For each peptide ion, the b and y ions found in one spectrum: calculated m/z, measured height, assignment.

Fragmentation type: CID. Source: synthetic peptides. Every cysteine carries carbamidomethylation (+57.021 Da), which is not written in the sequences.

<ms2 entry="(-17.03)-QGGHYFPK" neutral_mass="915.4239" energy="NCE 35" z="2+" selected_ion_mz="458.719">
<mz>147.113 169.061 226.082 244.166 277.652 337.140 346.182 363.141 374.692 385.666 391.234 403.203 526.204 554.297 673.273 691.356 770.326</mz>
<intensity>0.10 0.02 0.20 0.48 0.01 0.02 0.18 0.47 0.11 0.02 0.42 0.02 0.46 0.50 1.00 0.02 0.12</intensity>
<annotation>"y1" "b2" "b3" "y2" "y4 2+" "b6 2+" "y5 2+" "b4" "y6 2+" "b7 2+" "y3" "y7 2+" "b5" "y4" "b6" "y5" "b7"</annotation>
</ms2>

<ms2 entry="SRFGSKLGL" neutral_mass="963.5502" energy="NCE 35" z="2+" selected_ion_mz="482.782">
<mz>189.123 244.140 302.207 332.182 361.216 388.724 391.209 417.235 430.302 448.230 517.334 535.262 574.356 663.357 721.424 776.441 833.463</mz>
<intensity>0.12 0.09 0.11 0.04 0.04 1.00 0.02 0.39 0.05 0.05 0.04 0.12 0.04 0.67 0.12 0.20 0.02</intensity>
<annotation>"y2" "b2" "y3" "b6 2+" "y7 2+" "b7 2+" "b3" "b8 2+" "y4" "b4" "y5" "b5" "y6" "b6" "y7" "b7" "b8"</annotation>
</ms2>

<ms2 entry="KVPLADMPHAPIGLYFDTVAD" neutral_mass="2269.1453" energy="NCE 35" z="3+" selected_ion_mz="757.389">
<mz>624.372 635.852 667.293 720.905 802.437 830.357 875.971 933.485 984.008 1021.998 1033.543 1069.061</mz>
<intensity>0.02 0.05 0.03 0.27 0.19 0.06 0.13 0.10 0.31 0.06 1.00 0.06</intensity>
<annotation>"b6" "b12 2+" "y6" "b14 2+" "b15 2+" "y7" "b16 2+" "b17 2+" "b18 2+" "y19 2+" "b19 2+" "b20 2+"</annotation>
</ms2>

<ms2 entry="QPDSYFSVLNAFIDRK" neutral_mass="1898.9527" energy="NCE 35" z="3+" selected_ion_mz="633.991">
<mz>209.624 303.214 339.700 375.219 418.241 432.240 488.782 531.325 538.317 581.833 655.367 678.393 736.898 738.309 749.430 780.414 837.928 863.473 877.431</mz>
<intensity>0.02 0.07 0.01 0.01 0.02 0.03 0.04 0.04 0.03 0.20 1.00 0.05 0.24 0.03 0.02 0.08 0.17 0.03 0.03</intensity>
<annotation>"y3 2+" "y2" "y5 2+" "y6 2+" "y3" "y7 2+" "y8 2+" "y4" "y9 2+" "y10 2+" "y11 2+" "y5" "y12 2+" "b6" "y6" "y13 2+" "y14 2+" "y7" "b15 2+"</annotation>
</ms2>

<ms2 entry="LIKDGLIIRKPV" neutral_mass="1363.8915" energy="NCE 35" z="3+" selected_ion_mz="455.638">
<mz>215.139 227.175 306.713 320.705 343.234 355.270 363.255 377.247 419.797 433.789 448.308 470.297 499.335 505.821 511.840 527.319 569.869 575.887 612.419 624.414 626.411 640.403 725.503 753.487 1010.636 1022.672</mz>
<intensity>0.17 0.04 0.07 0.02 0.11 0.31 0.11 0.06 0.13 1.00 0.26 0.07 0.06 0.20 0.07 0.05 0.04 0.16 0.20 0.31 0.09 0.15 0.12 0.04 0.02 0.03</intensity>
<annotation>"y2" "b2" "y5 2+" "b6 2+" "y3" "b3" "y6 2+" "b7 2+" "y7 2+" "b8 2+" "y8 2+" "b4" "y4" "y9 2+" "b9 2+" "b5" "y10 2+" "b10 2+" "y5" "b11 2+" "y11 2+" "b6" "y6" "b7" "y9" "b9"</annotation>
</ms2>

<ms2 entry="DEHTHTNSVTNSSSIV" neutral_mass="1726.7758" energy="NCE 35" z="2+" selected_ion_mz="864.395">
<mz>492.266 606.309 618.766 620.242 662.282 705.798 707.357 721.290 742.360 749.314 806.425 806.882 835.333 922.365 1021.433 1108.548 1122.481 1236.524 1323.556 1410.588</mz>
<intensity>0.04 0.02 0.09 0.04 0.22 0.15 0.22 0.04 0.09 0.39 1.00 0.15 0.09 0.04 0.30 0.02 0.11 0.15 0.07 0.02</intensity>
<annotation>"y5" "y6" "b11 2+" "b5" "b12 2+" "b13 2+" "y7" "b6" "y14 2+" "b14 2+" "y8" "y15 2+" "b7" "b8" "b9" "y11" "b10" "b11" "b12" "b13"</annotation>
</ms2>

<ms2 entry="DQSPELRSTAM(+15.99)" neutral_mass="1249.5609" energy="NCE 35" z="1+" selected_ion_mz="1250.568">
<mz>694.355 826.405 913.437 920.451 1007.483 1014.485 1085.522 1135.541</mz>
<intensity>0.16 0.08 0.03 0.05 0.05 0.03 0.24 1.00</intensity>
<annotation>"y6" "b7" "b8" "y8" "y9" "b9" "b10" "y10"</annotation>
</ms2>

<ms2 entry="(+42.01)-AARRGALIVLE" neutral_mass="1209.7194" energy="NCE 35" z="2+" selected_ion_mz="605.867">
<mz>185.092 261.145 277.662 313.180 341.193 360.213 369.722 426.264 473.297 475.798 497.294 513.825 532.340 549.343 554.316 625.353 738.437 851.521 870.541 950.589</mz>
<intensity>0.04 0.15 0.01 0.05 0.04 0.02 0.12 0.36 0.01 0.76 0.09 0.04 1.00 0.23 0.04 0.03 0.02 0.06 0.06 0.04</intensity>
<annotation>"b2" "y2" "b5 2+" "b6 2+" "b3" "y3" "b7 2+" "b8 2+" "y4" "b9 2+" "b4" "y9 2+" "b10 2+" "y10 2+" "b5" "b6" "b7" "b8" "y8" "b9"</annotation>
</ms2>

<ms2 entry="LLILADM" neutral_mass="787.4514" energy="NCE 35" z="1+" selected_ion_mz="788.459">
<mz>227.175 265.085 336.122 340.259 449.206 453.344 524.381 562.291 639.408 675.375</mz>
<intensity>0.06 0.06 0.03 0.29 0.24 0.23 0.66 0.23 1.00 0.06</intensity>
<annotation>"b2" "y2" "y3" "b3" "y4" "b4" "b5" "y5" "b6" "y6"</annotation>
</ms2>

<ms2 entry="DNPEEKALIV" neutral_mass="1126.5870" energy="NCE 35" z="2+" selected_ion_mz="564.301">
<mz>230.077 231.170 449.219 449.766 456.173 505.761 543.386 585.215 672.429 784.347 801.472 897.431 898.524 1010.515</mz>
<intensity>0.05 0.06 0.06 0.35 0.02 1.00 0.04 0.03 0.03 0.03 0.01 0.25 0.23 0.09</intensity>
<annotation>"b2" "y2" "b8 2+" "y8 2+" "b4" "b9 2+" "y5" "b5" "y6" "b7" "y7" "b8" "y8" "b9"</annotation>
</ms2>

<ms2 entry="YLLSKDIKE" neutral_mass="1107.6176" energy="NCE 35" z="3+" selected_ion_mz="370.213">
<mz>148.060 276.155 277.155 303.186 316.684 360.200 389.239 390.239 416.742 417.242 473.284 477.271 504.266 632.361 719.393</mz>
<intensity>0.03 0.01 0.17 0.02 0.02 0.15 0.08 0.02 1.00 0.33 0.23 0.02 0.04 0.01 0.02</intensity>
<annotation>"y1" "y2" "b2" "b5 2+" "y5 2+" "y6 2+" "y3" "b3" "y7 2+" "b7 2+" "y8 2+" "b4" "y4" "y5" "y6"</annotation>
</ms2>

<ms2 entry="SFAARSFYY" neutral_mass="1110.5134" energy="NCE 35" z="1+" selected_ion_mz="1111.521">
<mz>345.145 377.182 533.283 620.315 735.346 767.383 806.383 877.420 930.447 1024.489</mz>
<intensity>0.02 0.08 0.58 0.17 0.11 0.23 0.12 0.14 1.00 0.04</intensity>
<annotation>"y2" "b4" "b5" "b6" "y5" "b7" "y6" "y7" "b8" "y8"</annotation>
</ms2>

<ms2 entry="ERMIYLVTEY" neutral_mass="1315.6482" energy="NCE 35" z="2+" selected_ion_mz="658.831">
<mz>286.151 311.124 403.715 412.171 417.191 453.249 503.773 511.240 530.276 568.294 624.324 693.339 787.387 806.423 905.491 1006.539 1135.582</mz>
<intensity>0.01 0.07 0.01 0.45 0.01 0.08 0.06 0.16 0.13 0.38 0.10 0.11 0.09 0.20 1.00 0.23 0.17</intensity>
<annotation>"b2" "y2" "b6 2+" "y3" "b3" "b7 2+" "b8 2+" "y4" "b4" "b9 2+" "y5" "b5" "y6" "b6" "b7" "b8" "b9"</annotation>
</ms2>